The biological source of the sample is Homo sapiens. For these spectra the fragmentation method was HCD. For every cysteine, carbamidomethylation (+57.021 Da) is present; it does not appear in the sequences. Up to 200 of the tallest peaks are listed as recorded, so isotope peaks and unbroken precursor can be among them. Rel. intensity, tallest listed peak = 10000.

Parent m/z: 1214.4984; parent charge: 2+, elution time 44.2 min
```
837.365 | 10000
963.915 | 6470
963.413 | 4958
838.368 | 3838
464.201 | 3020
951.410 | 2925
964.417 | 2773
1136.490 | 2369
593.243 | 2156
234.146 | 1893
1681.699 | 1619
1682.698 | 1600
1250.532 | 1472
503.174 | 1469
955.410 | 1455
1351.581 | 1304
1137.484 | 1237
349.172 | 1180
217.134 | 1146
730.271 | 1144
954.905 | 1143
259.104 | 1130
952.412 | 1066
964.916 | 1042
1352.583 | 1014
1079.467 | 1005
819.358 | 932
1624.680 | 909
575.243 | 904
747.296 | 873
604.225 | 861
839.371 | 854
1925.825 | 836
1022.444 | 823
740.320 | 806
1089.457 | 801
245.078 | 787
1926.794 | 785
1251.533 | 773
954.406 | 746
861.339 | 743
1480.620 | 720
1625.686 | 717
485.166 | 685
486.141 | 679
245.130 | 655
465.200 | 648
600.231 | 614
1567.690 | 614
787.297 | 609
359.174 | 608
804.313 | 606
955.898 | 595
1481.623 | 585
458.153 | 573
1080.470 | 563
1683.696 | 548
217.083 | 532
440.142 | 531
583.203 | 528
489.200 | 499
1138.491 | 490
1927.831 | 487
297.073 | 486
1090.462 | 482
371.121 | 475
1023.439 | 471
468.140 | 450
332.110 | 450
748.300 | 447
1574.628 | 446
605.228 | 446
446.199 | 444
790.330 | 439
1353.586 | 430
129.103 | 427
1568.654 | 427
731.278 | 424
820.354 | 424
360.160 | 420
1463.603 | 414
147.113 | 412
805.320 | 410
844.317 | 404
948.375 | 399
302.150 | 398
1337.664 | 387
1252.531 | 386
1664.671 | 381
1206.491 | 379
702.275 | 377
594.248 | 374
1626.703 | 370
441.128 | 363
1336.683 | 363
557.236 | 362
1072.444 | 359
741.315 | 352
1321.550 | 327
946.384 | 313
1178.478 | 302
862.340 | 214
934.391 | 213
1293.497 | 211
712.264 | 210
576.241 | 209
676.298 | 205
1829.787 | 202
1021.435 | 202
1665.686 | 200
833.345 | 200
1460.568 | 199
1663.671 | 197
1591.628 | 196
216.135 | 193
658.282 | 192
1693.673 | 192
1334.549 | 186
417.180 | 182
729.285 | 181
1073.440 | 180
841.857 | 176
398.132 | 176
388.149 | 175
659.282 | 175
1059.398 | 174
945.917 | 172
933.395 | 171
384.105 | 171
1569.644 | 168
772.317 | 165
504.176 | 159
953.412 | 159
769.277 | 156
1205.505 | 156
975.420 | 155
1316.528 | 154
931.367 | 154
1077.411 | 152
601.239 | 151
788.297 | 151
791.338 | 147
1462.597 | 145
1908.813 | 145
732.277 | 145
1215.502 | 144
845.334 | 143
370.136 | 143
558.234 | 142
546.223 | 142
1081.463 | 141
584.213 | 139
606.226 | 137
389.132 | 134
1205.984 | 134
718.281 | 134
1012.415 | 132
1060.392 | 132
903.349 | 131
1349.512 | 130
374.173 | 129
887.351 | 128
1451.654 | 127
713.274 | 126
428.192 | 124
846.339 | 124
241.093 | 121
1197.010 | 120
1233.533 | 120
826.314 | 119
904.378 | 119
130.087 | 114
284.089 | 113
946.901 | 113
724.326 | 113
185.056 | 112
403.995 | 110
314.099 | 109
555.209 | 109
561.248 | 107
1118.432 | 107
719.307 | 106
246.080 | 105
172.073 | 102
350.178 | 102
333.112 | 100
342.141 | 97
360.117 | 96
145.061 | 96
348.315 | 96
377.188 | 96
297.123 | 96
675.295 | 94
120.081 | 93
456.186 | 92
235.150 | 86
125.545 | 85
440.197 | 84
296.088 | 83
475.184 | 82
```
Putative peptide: DESGNPFGGSETNGGANPFEDDSK
Confidence in the match: 99%
Modifications: none
Theoretical neutral mass: 2426.9735 Da
Backbone bonds with an ion: 21 of 23
Fragment ions: 120.081 immonium F, 129.103 y1-H2O, 130.087 y1-NH3, 145.061 SG internal, 147.113 y1, 172.073 GN internal, 216.135 y2-H2O, 217.083 a2, 217.134 PF-CO internal, 234.146 y2, 235.150 y2 isotope, 241.093 SGN-H2O internal, 245.078 b2, 245.130 PF internal, 246.080 b2 isotope, 259.104 SGN internal, 302.150 PFG internal, 314.099 b3-H2O, 332.110 b3, 333.112 b3 isotope, 349.172 y3, 350.178 y3 isotope, 359.174 NPF internal, 371.121 b4-H2O, 374.173 PFE internal, 388.149 ESGN internal, 389.132 b4, 464.201 y4, 465.200 y4 isotope, 485.166 b5-H2O, 489.200 PFED internal, 503.174 b5, 504.176 b5 isotope, 583.203 b6-NH3, 593.243 y5, 594.248 y5 isotope, 600.231 b6, 601.239 b6 isotope, 604.225 PFEDD internal, 605.228 PFEDD internal isotope, 606.226 PFEDD internal 2nd isotope, 676.298 y13++, 719.307 a7, 729.285 b7-H2O, 730.271 b7-NH3, 731.278 b7-NH3 isotope, 732.277 b7-NH3 2nd isotope, 747.296 b7, 748.300 b7 isotope, 787.297 b8-NH3, 788.297 b8-NH3 isotope, 804.313 b8, 805.320 b8 isotope, 819.358 y7-H2O, 820.354 y7-H2O isotope, 833.345 a9, 837.365 y7, 838.368 y7 isotope, 839.371 y7 2nd isotope, 844.317 b9-NH3, 861.339 b9, 862.340 b9 isotope, 933.395 y8-H2O, 934.391 y8-NH3, 948.375 b10, 951.410 y8, 952.412 y8 isotope, 953.412 y8 2nd isotope, 954.406 y19-H2O++, 954.905 y19-NH3++, 955.410 y19-NH3++ isotope, 963.413 y19++, 963.915 y19++ isotope, 964.417 y19++ 2nd isotope, 964.916 y19++ 3rd isotope, 1022.444 y9, 1023.439 y9 isotope, 1059.398 b11-H2O, 1060.392 b11-H2O isotope, 1077.411 b11, 1079.467 y10, 1080.470 y10 isotope, 1136.490 y11, 1137.484 y11 isotope, 1138.491 y11 2nd isotope, 1205.984 precursor-NH3++, 1206.491 precursor-NH3++ isotope, 1250.532 y12, 1251.533 y12 isotope, 1252.531 y12 2nd isotope, 1334.549 y13-NH3, 1351.581 y13, 1352.583 y13 isotope, 1353.586 y13 2nd isotope, 1460.568 b16-NH3, 1463.603 y14-NH3, 1480.620 y14, 1481.623 y14 isotope, 1591.628 b17, 1624.680 y16, 1625.686 y16 isotope, 1664.671 y17-NH3, 1665.686 y17-NH3 isotope, 1681.699 y17, 1682.698 y17 isotope, 1683.696 y17 2nd isotope, 1925.825 y19